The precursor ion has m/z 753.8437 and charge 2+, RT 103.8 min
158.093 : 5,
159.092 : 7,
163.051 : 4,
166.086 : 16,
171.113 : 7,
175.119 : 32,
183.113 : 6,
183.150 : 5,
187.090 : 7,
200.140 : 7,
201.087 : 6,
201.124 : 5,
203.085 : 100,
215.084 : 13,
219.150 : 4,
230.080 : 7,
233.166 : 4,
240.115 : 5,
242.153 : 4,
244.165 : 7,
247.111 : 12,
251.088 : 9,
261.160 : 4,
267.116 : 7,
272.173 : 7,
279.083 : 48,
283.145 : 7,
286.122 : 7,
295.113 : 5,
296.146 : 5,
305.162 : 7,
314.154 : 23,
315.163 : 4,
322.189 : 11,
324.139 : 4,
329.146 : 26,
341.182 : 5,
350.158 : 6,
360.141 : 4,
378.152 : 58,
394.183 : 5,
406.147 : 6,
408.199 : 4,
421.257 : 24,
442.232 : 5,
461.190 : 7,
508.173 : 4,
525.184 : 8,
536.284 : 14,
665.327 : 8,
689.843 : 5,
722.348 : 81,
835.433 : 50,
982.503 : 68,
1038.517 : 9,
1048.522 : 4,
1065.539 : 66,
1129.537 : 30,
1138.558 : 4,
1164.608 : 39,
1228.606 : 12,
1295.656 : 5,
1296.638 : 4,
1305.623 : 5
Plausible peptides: {"M(ox)MVM(ox)FLGEDVFR": "low", "MM(ox)VM(ox)FLGEDVFR": "low"}
Protein: Aminopeptidase (101745887, I3VR83)
Peak identities (top candidate): 175.119 (y1+); 322.189 (y2+); 421.257 (y3+); 536.284 (y4+); 665.327 (y5+); 722.348 (y6+); 835.433 (y7+); 982.503 (y8+); 1129.537 (y9+); 1228.606 (y10+); 279.083 (b2+); 378.152 (b3+); 525.184 (b4+); 158.093 (y1-NH3+); 305.162 (y2-NH3+); 1065.539 (y9-CH4SO+); 1164.608 (y10-CH4SO+); 1295.656 (y11-CH4SO+); 215.084 (b2-CH4SO+); 314.154 (b3-CH4SO+); 360.141 (b3-H2O+); 461.190 (b4-CH4SO+); 251.088 (a2+); 350.158 (a3+); 171.113 (int. LG); 233.166 (int. FL-CO); 247.111 (int. VM(ox)); 261.160 (int. FL); 267.116 (int. M(ox)F-CO); 295.113 (int. M(ox)F); 394.183 (int. VM(ox)F); 408.199 (int. M(ox)FL)

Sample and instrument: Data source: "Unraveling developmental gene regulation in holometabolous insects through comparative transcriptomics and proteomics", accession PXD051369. The specimen is from Bombyx mori. Conditions of this sample: material: whole animal; time: pupa, day 3 post-pupation; stage: pupa. Peptides were produced with trypsin as the protease. The spectra come from Orbitrap Exploris 480, and fragmentation was by HCD.